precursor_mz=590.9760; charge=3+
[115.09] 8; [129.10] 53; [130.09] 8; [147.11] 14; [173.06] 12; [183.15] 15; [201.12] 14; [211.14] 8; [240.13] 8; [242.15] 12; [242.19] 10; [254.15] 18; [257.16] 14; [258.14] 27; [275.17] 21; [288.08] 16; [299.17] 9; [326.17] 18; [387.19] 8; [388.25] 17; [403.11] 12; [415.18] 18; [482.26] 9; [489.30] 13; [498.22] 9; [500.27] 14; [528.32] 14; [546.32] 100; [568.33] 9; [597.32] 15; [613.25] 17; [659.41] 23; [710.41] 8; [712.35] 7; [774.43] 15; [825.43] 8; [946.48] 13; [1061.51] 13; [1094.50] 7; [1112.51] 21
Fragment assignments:
m/z 147.11: y1+ +K
m/z 275.17: y2+ +Q
m/z 388.25: y3+ +L
m/z 489.30: y4+ +T
m/z 546.32: y5+ +G
m/z 659.41: y6+ +I
m/z 774.43: y7+ +D
m/z 946.48: y9+ +GD
m/z 1061.51: y10+ +D
m/z 242.19: b2+ +IK
m/z 500.27: b4+ +EE
m/z 597.32: b5+ +P
m/z 299.17: b5++
m/z 710.41: b6+ +L
m/z 825.43: b7+ +D
m/z 1112.51: b10+ +GDD
m/z 129.10: y1-H2O+
m/z 130.09: y1-NH3+
m/z 257.16: y2-H2O+
m/z 258.14: y2-NH3+
m/z 528.32: y5-H2O+
m/z 482.26: b4-H2O+
m/z 1094.50: b10-H2O+
m/z 173.06: int(DG)
m/z 183.15: int(PL-CO)
m/z 211.14: int(PL)
m/z 242.15: int(LQ)
m/z 288.08: int(DGD)
m/z 326.17: int(PLD)
m/z 387.19: int(KEE)
m/z 403.11: int(DGDD)
m/z 498.22: int(PLDGD)
m/z 613.25: int(PLDGDD)
Proposed sequence: IKEEPLDGDDIGTLQK
Confidence in the match: 99%
Mods: none
Elemental formula: C76H127N19O29
Precursor mass error: +0.8 ppm
Share of listed intensity explained: 87%
Bonds covered: 12 of 15
Neutral mass: 1769.906 Da
Order taken from the database: I1-K2, G8-D9

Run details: organism=Drosophila melanogaster. Digestion: trypsin. Instrument and fragmentation method: Q Exactive, HCD.